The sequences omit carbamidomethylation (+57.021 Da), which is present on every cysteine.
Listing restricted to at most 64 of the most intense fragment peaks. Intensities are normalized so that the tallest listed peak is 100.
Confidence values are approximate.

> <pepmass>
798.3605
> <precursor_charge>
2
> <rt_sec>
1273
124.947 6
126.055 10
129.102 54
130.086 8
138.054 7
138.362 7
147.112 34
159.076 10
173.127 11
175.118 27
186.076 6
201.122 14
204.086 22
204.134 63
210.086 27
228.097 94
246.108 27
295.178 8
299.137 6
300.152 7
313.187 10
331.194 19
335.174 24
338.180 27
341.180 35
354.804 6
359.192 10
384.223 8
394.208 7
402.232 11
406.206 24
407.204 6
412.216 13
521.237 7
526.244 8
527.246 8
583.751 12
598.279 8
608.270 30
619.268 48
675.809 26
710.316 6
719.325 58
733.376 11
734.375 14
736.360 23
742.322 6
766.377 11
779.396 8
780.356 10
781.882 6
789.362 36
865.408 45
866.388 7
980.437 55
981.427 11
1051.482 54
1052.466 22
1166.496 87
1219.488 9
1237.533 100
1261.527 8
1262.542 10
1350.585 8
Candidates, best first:
1. GTSLADADEKSDAMGK 90%
Mods: none
Theoretical neutral mass: 1594.7145 Da
Precursor mass error: -5.0 ppm
Explained intensity: 75%
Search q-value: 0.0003
Precursor neutral mass: 1594.706 Da
Peak assignments: y(1)-H2O 129.102, y(1)-NH3 130.086, y(1) 147.112, b(2) 159.076, internal SL-CO 173.127, internal SL 201.122, y(2) 204.134, b(3)-H2O 228.097, b(3) 246.108, internal LAD 300.152, a(4) 331.194, y(3) 335.174, b(4)-H2O 341.180, b(4) 359.192, y(4) 406.206, b(5)-H2O 412.216, y(5) 521.237, y(10)++ 526.244, b(6)-H2O 527.246, y(11)++ 583.751, b(7)-H2O 598.279, y(6) 608.270, y(12)++ 619.268, y(13)++ 675.809, y(14)-H2O++ 710.316, y(14)++ 719.325, y(7) 736.360, precursor-H2O++ 789.362, y(8) 865.408, y(9) 980.437, y(10) 1051.482, y(11) 1166.496, y(12) 1237.533

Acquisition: Digestion enzyme: trypsin.